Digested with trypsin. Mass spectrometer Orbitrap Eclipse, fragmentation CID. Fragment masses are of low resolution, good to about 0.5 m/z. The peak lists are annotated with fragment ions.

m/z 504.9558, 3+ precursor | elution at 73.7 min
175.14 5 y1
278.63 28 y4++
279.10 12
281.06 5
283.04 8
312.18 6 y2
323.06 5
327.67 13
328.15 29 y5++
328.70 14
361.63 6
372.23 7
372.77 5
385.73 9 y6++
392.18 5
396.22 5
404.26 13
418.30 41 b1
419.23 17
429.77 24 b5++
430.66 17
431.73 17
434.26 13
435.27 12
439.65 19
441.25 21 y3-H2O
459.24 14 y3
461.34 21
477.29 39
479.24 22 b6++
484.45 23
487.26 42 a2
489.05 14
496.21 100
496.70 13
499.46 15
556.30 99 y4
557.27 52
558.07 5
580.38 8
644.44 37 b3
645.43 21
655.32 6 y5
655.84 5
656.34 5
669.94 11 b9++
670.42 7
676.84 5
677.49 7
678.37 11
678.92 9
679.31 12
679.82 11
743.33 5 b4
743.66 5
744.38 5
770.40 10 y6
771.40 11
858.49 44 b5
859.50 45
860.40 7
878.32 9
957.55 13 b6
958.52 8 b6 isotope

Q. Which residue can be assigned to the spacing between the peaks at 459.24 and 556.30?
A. The distance between the peaks is 97.06, which fits the residue mass of proline (P), 97.05.

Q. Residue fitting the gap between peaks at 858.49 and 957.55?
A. The spacing of 99.06 matches valine (V), whose residue mass is 99.07.

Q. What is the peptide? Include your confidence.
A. (+304.21)-LPEVDVPFHR (99%)

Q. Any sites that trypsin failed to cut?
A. No site was missed.